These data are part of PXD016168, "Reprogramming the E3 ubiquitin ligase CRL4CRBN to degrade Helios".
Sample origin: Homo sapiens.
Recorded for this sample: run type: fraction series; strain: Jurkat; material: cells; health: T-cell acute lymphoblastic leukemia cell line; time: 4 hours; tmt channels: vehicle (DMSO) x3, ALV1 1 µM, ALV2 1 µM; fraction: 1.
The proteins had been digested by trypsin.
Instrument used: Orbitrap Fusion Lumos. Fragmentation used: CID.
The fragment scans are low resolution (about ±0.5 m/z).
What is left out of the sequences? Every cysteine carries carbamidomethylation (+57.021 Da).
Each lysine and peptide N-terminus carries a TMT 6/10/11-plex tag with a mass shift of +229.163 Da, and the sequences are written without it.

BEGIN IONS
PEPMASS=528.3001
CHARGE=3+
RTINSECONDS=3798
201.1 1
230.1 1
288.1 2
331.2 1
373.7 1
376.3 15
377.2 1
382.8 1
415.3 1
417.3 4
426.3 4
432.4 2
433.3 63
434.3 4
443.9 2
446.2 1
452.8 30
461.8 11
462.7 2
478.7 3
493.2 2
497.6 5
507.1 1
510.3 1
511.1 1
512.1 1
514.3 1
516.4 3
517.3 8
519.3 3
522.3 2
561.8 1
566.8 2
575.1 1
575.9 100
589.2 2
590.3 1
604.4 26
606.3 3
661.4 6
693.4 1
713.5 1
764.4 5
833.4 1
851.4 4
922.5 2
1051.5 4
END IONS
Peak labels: 376.3 y1 +K; 433.3 y2 +G; 661.4 y4 +EV; 606.3 b4; 764.4 b6 +SA; 851.4 b7 +S; 426.3 b7^2; 922.5 b8 +A; 461.8 b8^2; 1051.5 b9 +E; 575.9 b10^2 +V; 604.4 b11^2 +G; 417.3 b7-H2O^2; 452.8 b8-H2O^2; 517.3 b3-H2O or b9-H2O^2; 522.3 parent-H2O^3; 377.2 y1 13C; 434.3 y2 13C
Top candidate: ASFASASAEVGK
Match confidence: 0.99
Elemental formula: C64[13C]8H117N15[15N]2O22
Monoisotopic mass: 1581.8768 Da
Error: +1.0 ppm
Matched intensity: 85%
Bond coverage: 7 of 11
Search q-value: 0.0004
Stretches of unproven order: A1-A4, S5-A6